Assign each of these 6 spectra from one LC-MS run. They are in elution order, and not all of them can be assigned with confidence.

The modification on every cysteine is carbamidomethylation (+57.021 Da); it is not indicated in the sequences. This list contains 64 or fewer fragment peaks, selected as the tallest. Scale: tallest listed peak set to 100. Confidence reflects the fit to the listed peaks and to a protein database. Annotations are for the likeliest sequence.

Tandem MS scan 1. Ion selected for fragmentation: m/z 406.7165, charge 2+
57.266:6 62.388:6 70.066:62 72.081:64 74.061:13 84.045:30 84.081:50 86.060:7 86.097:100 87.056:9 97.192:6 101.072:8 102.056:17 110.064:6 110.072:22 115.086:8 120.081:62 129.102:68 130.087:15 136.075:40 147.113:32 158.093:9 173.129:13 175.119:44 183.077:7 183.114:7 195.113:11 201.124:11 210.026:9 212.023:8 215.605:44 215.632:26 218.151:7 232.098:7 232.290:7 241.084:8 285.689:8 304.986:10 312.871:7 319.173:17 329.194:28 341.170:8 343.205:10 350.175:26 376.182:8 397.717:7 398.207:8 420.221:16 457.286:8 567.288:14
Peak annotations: no ion series assigned
Proposed peptides: no peptide assigned

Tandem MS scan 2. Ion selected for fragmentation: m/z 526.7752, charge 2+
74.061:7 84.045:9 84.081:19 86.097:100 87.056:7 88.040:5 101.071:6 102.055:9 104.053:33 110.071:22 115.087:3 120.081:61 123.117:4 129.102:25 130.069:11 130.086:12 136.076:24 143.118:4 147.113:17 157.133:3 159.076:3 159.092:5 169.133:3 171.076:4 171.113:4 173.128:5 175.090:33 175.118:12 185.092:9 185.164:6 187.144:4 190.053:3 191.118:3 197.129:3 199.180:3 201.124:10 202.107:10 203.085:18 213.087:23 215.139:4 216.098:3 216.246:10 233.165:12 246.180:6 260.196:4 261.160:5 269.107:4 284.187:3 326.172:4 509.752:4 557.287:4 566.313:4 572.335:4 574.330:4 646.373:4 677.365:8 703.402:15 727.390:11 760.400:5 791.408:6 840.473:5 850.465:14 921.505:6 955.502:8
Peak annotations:
147.113  y1
246.180  y2
646.373  y6
703.402  y7
850.465  y8
921.505  y9
203.085  b2
129.102  y1-H2O
130.086  y1-NH3
572.335  y5-NH3
175.090  a2
159.076  int(GT)
187.144  int(TL-CO)
197.129  int(TL-H2O)
215.139  int(TL)
216.098  int(GGT)
74.061  immonium T
84.045  immonium E-H2O
84.081  immonium K-NH3
86.097  immonium L/I
102.055  immonium E
104.053  immonium M
120.081  immonium F
Proposed peptides:
1. MAFGGTLEVK (0.85)
Explained intensity: 58%
Bonds covered: 6 of 9

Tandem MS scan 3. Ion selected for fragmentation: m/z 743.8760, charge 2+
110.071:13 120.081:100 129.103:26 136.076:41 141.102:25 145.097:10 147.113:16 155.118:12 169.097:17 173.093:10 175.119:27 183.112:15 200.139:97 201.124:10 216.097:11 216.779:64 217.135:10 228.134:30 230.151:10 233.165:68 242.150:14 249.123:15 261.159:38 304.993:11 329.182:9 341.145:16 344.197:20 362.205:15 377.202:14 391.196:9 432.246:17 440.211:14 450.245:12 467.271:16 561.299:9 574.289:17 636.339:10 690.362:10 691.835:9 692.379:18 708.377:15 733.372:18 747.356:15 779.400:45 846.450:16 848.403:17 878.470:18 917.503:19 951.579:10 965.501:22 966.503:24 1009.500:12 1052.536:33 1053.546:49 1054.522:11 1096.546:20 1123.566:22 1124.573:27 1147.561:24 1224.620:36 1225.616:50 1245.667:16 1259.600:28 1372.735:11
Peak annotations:
147.113  y1
377.202  y3
733.372  y7
846.450  y8
1096.546  y10
1259.600  y11
228.134  b2
391.196  b3
129.103  y1-H2O
200.139  a2
136.076  immonium Y
Proposed peptides:
1. NIYSYLGEAVTEK (0.80)

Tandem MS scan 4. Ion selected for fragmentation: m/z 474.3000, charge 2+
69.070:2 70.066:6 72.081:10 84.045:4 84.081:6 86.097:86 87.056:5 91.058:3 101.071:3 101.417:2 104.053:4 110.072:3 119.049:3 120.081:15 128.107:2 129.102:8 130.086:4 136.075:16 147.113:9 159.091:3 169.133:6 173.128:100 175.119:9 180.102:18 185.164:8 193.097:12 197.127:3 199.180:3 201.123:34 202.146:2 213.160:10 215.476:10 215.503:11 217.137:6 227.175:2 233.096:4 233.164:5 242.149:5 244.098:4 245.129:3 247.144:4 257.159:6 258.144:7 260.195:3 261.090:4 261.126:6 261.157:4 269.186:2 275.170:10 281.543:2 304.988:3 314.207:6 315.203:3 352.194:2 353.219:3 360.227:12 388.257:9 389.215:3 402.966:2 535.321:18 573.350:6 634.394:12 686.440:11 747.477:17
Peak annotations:
147.113  y1
275.170  y2
388.257  y3
535.321  y4
634.394  y5
747.477  y6
201.123  b2
314.207  b3
129.102  y1-H2O
130.086  y1-NH3
257.159  y2-H2O
258.144  y2-NH3
173.128  a2
185.164  int(LV-CO)
199.180  int(LL-CO)
213.160  int(LV)
227.175  int(LL)
233.164  int(FL-CO)
242.149  int(LQ)
247.144  int(VF)
261.157  int(FL)
360.227  int(LVF)
389.215  int(FLQ)
72.081  immonium V
84.045  immonium Q-NH3
84.081  immonium K-NH3
86.097  immonium L/I
101.071  immonium Q
120.081  immonium F
Proposed peptides:
1. SLLVFLQK (0.95)
Explained intensity: 70%
Bonds covered: 6 of 7

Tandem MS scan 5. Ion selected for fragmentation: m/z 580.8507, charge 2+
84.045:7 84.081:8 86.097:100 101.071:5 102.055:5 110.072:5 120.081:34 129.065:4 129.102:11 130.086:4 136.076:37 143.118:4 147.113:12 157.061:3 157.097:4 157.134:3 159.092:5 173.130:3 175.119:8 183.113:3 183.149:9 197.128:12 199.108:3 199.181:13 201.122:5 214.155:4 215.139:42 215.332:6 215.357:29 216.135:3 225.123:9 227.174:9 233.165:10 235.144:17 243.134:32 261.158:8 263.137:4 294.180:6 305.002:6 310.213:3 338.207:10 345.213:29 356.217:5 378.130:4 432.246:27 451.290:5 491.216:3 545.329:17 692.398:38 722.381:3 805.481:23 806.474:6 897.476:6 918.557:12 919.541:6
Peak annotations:
147.113  y1
345.213  y3
432.246  y4
545.329  y5
692.398  y6
805.481  y7
918.557  y8
243.134  b2
356.217  b3
129.102  y1-H2O
130.086  y1-NH3
225.123  b2-H2O
338.207  b3-H2O
451.290  b4-H2O
102.055  a1
215.139  a2
173.130  int(LS-CO)
183.113  int(LS-H2O)
199.108  int(PT)
199.181  int(LL-CO)
201.122  int(LS)
227.174  int(LL)
233.165  int(LF-CO)
261.158  int(LF)
84.045  immonium E-H2O
84.081  immonium K-NH3
86.097  immonium L/I
120.081  immonium F
Proposed peptides:
1. ELLLFLSPTK (0.99)
Explained intensity: 70%
Bonds covered: 7 of 9

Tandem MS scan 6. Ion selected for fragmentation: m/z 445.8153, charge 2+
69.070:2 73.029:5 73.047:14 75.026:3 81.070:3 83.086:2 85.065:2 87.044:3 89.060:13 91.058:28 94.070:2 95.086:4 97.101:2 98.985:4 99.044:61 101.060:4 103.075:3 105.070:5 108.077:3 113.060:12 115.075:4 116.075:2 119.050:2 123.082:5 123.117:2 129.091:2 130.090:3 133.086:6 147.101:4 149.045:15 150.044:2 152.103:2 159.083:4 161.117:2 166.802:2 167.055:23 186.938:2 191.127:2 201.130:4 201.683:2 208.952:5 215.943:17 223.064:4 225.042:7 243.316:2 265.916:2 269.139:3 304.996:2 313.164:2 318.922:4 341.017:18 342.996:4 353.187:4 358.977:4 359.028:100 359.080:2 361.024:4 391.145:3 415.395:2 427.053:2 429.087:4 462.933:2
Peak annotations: no ion series assigned
Proposed peptides: unidentified

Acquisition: Enzymatic digestion was performed using trypsin. Mass spectrometer Q Exactive HF-X, fragmentation HCD.